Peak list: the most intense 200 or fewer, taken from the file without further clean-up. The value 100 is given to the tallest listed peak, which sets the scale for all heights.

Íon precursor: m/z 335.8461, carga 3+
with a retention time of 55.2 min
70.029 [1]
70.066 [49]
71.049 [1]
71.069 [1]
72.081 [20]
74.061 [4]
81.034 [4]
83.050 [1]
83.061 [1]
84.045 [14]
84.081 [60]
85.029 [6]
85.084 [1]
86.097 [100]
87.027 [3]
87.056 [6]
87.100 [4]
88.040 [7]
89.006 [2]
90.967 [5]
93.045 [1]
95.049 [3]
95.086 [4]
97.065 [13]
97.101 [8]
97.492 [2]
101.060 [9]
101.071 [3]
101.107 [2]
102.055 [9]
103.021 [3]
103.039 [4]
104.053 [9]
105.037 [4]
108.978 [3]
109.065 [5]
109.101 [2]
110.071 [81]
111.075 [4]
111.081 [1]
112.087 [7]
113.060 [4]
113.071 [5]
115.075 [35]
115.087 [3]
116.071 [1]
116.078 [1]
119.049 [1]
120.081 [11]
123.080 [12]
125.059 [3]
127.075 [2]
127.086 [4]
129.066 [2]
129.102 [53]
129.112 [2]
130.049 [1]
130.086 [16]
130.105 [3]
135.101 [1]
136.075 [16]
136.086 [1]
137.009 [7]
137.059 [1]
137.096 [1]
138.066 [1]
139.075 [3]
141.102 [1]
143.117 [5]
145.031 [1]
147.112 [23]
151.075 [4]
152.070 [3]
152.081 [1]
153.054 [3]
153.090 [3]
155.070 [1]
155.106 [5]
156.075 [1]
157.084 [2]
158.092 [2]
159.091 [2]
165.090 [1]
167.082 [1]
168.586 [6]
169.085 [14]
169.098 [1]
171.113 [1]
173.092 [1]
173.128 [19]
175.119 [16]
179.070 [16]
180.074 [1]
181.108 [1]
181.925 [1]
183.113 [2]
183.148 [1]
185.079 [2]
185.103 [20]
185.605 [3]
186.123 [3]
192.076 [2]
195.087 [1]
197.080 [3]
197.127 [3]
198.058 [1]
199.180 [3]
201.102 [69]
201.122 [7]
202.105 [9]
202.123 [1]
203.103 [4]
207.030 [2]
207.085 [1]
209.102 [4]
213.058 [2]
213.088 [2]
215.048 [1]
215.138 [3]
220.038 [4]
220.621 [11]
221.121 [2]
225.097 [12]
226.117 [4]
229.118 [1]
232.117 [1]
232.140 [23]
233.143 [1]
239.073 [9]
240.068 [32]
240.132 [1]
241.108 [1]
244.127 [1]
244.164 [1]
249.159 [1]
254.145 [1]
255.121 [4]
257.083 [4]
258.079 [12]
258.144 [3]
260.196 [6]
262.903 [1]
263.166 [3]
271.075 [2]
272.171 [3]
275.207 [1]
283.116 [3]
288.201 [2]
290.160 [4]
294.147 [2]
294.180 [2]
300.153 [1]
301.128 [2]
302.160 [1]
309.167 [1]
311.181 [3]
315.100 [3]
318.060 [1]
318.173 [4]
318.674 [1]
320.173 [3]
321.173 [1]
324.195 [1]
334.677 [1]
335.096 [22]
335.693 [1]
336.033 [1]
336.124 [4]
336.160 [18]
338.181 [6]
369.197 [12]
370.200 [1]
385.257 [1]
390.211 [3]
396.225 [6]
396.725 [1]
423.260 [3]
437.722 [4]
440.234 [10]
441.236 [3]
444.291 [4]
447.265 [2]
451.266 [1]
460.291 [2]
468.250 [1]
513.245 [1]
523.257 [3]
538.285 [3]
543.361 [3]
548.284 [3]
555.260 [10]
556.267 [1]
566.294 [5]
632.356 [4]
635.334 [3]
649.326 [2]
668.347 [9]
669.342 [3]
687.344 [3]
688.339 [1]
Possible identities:
  HSILDAHGR | 0.99
Elemental formula: C42H68N16O13 | Calculated mass: 1004.5152 Da | Error: +1.3 ppm | Bonds covered: 8 of 8 | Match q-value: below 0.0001 | Order not shown by the fragments: none
Labelled peaks:
| m/z | ion |
|---|---|
| 175.119 | y1+ +R |
| 232.140 | y2+ +G |
| 369.197 | y3+ +H |
| 185.103 | y3++ |
| 440.234 | y4+ +A |
| 220.621 | y4++ |
| 555.260 | y5+ +D |
| 668.347 | y6+ +L |
| 290.160 | y8+++ +SI |
| 225.097 | b2+ +HS |
| 338.181 | b3+ +I |
| 451.266 | b4+ +L |
| 566.294 | b5+ +D |
| 158.092 | y1-NH3+ |
| 207.085 | b2-H2O+ |
| 320.173 | b3-H2O+ |
| 548.284 | b5-H2O+ |
| 300.153 | internal LDA |
| 86.097 | immonium L/I |
| 88.040 | immonium D |
| 110.071 | immonium H |
| 112.087 | immonium R-NH3 |
| 129.112 | immonium R |
| 87.100 | immonium L/I iso1 |
| 111.075 | immonium H iso1 |
| 185.605 | y3++ iso1 |
| 221.121 | y4++ iso1 |
| 233.143 | y2+ iso1 |
| 370.200 | y3+ iso1 |
| 441.236 | y4+ iso1 |
| 556.267 | y5+ iso1 |

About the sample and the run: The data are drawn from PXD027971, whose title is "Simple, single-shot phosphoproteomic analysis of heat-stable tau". Organisms in this study: Macaca mulatta and Rattus norvegicus. Sample details: material: dorsolateral prefrontal cortex; time: 25.3 years of age; age group: aged; extract: heat-stable fraction, total lysate (unenriched). Digestion enzyme: trypsin. Instrument = Q Exactive.